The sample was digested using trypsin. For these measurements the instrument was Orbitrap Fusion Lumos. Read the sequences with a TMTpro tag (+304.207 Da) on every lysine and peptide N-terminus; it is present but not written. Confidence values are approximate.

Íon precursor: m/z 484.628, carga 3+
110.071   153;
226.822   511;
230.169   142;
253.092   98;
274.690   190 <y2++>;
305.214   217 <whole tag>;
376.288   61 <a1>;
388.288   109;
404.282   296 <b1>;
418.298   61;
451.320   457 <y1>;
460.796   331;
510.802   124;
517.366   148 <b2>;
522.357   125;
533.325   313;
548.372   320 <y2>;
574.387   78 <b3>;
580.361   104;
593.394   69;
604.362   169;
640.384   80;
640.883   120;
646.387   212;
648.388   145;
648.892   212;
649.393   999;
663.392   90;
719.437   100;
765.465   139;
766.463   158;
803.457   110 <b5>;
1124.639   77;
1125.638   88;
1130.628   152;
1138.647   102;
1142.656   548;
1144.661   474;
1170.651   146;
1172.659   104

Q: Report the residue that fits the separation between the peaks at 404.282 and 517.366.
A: The spacing of 113.084 matches leucine or isoleucine (L/I), whose residue mass is 113.084.

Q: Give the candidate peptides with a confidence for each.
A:
#1 VLGNDTPK | 99%

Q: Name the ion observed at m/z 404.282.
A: The ion b1 gives the peak at m/z 404.282; it corresponds to the first residue (V), charge 1+.

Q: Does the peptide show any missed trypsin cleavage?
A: None.

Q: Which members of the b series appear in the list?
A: b1, b2, b3 and b5.